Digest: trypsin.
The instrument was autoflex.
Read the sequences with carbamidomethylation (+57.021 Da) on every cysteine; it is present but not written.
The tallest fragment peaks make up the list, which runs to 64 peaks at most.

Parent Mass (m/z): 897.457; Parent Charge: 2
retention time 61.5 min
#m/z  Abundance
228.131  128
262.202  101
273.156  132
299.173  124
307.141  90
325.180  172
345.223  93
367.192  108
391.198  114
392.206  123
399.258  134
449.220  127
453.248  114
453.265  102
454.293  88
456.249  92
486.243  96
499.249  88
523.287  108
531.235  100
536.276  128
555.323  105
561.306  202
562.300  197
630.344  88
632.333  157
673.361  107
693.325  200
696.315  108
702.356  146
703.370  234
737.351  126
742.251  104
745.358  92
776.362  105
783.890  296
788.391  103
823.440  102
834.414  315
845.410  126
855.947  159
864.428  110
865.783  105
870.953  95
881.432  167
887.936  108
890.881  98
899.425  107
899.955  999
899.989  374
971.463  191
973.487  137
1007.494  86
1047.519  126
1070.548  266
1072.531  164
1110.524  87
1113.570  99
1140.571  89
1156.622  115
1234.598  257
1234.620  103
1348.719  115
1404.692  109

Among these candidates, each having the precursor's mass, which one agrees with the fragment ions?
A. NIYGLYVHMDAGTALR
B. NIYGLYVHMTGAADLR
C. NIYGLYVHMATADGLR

Option C, NIYGLYVHMATADGLR.

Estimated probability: 99%
Fragment annotation: 228.13: b2; 345.22: y3; 391.20: b3; 486.24: y9++; 531.24: internal YVHM; 561.31: b5; 632.33: y6; 702.36: y13++; 703.37: y7; 783.89: y14++; 823.44: b7; 834.41: y8; 971.46: y9; 1070.55: y10